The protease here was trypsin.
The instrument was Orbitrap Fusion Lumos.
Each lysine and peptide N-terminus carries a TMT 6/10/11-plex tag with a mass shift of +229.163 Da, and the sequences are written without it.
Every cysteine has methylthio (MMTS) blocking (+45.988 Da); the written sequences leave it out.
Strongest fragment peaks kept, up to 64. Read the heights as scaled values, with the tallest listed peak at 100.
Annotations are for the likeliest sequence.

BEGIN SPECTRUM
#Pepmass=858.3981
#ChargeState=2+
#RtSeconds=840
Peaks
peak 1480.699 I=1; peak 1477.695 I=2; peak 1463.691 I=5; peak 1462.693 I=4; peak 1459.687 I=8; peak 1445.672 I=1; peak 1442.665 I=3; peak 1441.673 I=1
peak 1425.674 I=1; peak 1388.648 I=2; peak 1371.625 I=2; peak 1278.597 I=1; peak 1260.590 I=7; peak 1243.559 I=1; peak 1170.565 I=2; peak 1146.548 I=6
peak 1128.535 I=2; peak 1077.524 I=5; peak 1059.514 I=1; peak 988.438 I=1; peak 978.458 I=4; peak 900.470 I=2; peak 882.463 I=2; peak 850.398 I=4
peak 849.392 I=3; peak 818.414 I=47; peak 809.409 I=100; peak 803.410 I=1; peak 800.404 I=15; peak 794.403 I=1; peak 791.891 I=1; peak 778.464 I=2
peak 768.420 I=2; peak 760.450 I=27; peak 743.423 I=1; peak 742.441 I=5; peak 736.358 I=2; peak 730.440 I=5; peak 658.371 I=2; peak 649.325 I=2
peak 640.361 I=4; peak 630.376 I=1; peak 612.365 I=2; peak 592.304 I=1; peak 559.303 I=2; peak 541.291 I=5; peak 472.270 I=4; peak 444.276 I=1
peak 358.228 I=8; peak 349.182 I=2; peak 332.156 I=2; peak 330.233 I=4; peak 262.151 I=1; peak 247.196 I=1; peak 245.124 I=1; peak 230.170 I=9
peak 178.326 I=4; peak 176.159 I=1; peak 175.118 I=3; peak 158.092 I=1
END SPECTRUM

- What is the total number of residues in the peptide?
  Number of residues: 14.

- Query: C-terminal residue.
  Arginine, R.

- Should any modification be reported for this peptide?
  Yes, it is modified: phosphorylation on S3.

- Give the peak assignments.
  y1-NH3 = 158.092 | y1 = 175.118 | cleaved tag = 230.170 | y2-NH3 = 245.124 | y2 = 262.151 | a1 = 330.233 | y3-NH3 = 332.156 | y3 = 349.182 | b1 = 358.228 | a2 = 444.276 | b2 = 472.270 | b3-H3PO4 = 541.291 | y6 = 592.304 | b4-H3PO4 = 640.361 | y7 = 649.325 | y8 = 736.358 | b5-H3PO4 = 768.420 | p-H3PO4^2+ = 809.409 | p-H2O^2+ = 849.392 | y9 = 850.398 | b6-H3PO4 = 882.463 | y10 = 978.458 | y11-H2O = 1059.514 | y11 = 1077.524 | y12-H3PO4 = 1146.548 | b10-H3PO4 = 1170.565 | y13-H3PO4 = 1260.590

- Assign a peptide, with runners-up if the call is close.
  QNS[+79.9663]VQNSGGSVSSR
Reliability: near certain